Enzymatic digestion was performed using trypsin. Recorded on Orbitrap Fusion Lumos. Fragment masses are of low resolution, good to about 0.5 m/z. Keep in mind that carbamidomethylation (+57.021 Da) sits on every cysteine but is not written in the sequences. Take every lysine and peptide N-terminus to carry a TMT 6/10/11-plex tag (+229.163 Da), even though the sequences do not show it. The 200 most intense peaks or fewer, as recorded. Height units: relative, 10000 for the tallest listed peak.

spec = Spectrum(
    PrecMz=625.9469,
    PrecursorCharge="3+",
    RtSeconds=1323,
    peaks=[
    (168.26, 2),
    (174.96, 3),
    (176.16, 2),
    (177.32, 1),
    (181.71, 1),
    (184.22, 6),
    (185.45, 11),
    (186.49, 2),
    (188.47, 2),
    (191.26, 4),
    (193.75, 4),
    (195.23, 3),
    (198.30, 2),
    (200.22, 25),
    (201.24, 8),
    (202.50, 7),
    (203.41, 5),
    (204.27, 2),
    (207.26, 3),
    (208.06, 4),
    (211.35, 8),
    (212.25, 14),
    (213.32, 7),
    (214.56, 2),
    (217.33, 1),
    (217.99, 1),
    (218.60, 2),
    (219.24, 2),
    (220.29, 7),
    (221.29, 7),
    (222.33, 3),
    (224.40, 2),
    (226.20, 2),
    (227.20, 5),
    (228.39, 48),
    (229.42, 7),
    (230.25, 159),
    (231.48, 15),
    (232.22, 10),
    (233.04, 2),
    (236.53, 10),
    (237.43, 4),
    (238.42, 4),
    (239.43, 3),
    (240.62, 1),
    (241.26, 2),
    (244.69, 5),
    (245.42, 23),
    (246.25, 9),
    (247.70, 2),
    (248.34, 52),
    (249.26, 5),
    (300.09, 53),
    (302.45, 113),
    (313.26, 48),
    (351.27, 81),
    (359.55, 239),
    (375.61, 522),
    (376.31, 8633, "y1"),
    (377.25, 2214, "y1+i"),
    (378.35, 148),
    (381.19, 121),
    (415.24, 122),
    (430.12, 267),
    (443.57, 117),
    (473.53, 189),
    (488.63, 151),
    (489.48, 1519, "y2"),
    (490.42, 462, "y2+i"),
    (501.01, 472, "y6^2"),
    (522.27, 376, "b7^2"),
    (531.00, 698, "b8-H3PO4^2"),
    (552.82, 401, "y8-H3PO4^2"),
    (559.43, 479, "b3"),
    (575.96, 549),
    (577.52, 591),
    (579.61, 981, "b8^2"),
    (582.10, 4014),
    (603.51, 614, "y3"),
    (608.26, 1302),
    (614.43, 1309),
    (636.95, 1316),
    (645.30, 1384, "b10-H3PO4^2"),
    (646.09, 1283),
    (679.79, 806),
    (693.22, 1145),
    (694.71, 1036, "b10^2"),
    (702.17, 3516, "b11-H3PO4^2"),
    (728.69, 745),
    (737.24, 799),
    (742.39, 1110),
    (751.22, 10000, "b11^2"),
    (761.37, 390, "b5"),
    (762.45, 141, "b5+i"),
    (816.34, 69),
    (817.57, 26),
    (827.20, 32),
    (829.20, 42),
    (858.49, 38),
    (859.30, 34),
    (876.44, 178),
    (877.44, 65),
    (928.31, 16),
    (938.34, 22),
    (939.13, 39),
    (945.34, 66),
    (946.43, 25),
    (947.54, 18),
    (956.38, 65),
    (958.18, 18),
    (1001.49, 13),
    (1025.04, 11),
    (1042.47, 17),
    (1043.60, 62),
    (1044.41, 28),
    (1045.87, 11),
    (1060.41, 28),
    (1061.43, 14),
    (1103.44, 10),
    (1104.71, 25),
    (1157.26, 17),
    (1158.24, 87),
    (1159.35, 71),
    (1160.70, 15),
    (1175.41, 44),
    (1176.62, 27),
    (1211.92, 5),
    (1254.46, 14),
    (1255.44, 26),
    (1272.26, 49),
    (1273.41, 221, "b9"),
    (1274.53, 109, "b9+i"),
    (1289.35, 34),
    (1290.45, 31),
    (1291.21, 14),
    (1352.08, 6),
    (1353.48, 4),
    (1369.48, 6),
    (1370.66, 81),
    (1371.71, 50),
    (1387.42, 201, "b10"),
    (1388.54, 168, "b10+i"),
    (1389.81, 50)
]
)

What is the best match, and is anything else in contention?
EAEDSDS[Phospho]DDNIK
P(correct): 0.99